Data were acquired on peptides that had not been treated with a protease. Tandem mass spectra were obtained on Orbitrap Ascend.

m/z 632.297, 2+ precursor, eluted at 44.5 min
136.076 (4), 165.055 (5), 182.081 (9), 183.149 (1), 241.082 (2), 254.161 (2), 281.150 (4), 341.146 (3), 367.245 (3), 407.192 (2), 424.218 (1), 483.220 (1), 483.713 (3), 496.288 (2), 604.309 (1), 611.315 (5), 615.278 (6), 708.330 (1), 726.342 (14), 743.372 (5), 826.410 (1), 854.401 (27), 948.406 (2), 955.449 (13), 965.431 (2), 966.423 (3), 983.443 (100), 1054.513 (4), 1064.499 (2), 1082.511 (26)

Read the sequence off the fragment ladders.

The precursor's neutral mass is 1262.579 Da, given m/z 632.297 and charge 2+.

The b ions, taken from the N-terminus, build up from a proton (1.007):
b2 254.161: +253.154 = a mass that would fit P + R
b3 367.245: +113.084 = L/I
b4 496.288: +129.043 = E
b5 611.315: +115.027 = D
b6 726.342: +115.027 = D
b7 854.401: +128.059 = Q
b8 983.443: +129.042 = E
b9 1082.511: +99.068 = V
From the end of the b ladder to the whole peptide (MH+, less water): 163.07 = Y

Combined: (253.154 Da)LEDDQEVY. These steps give only the mass of each gap. L is written for L/I.

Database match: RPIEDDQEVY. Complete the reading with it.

Gap 253.154 -> RP (253.154)
Total: 1262.578 Da calculated, 1262.579 Da from the precursor.

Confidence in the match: firm
Matched peaks: 136.076 immonium Y, 182.081 y1, 254.161 b2, 281.150 y2, 367.245 b3, 483.220 b8-H2O^2+, 483.713 b8-NH3^2+, 496.288 b4, 611.315 b5, 708.330 b6-H2O, 726.342 b6, 826.410 a7, 854.401 b7, 955.449 a8, 965.431 b8-H2O, 966.423 b8-NH3, 983.443 b8, 1054.513 a9, 1064.499 b9-H2O, 1082.511 b9